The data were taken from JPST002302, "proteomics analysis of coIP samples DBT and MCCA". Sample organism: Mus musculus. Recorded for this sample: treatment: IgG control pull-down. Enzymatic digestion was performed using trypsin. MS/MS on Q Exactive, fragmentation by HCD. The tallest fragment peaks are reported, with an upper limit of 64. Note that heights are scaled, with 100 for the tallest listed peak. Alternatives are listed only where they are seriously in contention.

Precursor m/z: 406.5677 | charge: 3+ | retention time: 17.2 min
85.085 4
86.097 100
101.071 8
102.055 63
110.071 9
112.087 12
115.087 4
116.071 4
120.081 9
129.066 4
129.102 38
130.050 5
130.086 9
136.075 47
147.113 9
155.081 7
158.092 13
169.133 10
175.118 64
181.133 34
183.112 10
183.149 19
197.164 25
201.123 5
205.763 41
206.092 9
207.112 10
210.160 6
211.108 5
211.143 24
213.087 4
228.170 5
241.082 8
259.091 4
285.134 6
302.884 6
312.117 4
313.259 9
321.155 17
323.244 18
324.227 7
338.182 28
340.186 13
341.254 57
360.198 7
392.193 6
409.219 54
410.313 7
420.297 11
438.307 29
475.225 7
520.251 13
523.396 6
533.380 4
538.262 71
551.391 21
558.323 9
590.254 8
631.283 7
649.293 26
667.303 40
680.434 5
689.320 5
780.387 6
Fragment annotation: y1 +R 175.118, y2 +Y 338.182, y3 +A 409.219, y4 +E 538.262, y5 +E 667.303, y6 +L 780.387, b2 +KV 228.170, b3 +L 341.254, b4 +P 438.307, b5 +L 551.391, b6 +E 680.434, y1-NH3 158.092, y2-NH3 321.155, y3-NH3 392.193, y4-H2O 520.251, y5-H2O 649.293, b2-H2O 210.160, b2-NH3 211.143, b3-H2O 323.244, b3-NH3 324.227, b4-H2O 420.297, b5-H2O 533.380, a3 313.259, a4 410.313, a5 523.396, internal EE-H2O 241.082, internal EE 259.091, internal PLE 340.186, L/I immonium 86.097, E immonium 102.055, R-NH3 immonium 112.087, Y immonium 136.075
Assignment: KVLPLEEAYR (secure, 99%)
Mods: none | Calculated monoisotopic mass: 1216.6816 Da | Mass error: -0.2 ppm | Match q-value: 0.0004 | Order not shown by the fragments: K1-V2